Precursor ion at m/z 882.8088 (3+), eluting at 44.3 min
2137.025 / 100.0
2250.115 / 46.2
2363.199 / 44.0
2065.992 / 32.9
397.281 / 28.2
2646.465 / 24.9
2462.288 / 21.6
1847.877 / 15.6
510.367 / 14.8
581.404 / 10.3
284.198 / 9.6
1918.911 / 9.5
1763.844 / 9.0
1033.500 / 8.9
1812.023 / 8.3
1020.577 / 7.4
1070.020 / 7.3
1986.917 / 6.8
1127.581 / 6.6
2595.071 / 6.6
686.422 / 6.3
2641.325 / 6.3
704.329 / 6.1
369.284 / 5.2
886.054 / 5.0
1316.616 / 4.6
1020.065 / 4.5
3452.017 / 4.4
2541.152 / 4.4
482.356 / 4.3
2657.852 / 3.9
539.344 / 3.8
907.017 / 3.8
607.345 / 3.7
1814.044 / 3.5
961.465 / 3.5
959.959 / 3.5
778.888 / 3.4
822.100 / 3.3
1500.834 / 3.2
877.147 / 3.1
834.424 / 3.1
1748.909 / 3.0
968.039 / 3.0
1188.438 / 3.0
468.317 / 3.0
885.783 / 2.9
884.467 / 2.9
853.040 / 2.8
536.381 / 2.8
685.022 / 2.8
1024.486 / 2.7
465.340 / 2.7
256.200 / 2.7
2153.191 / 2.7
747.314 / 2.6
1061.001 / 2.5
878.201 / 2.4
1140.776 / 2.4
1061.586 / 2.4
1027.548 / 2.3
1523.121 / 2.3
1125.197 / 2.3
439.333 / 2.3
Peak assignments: none made
Possible identities: unassigned

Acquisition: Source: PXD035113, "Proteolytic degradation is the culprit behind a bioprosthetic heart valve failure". Sample origin: Homo sapiens. The sample was digested using trypsin. These spectra were measured on maXis.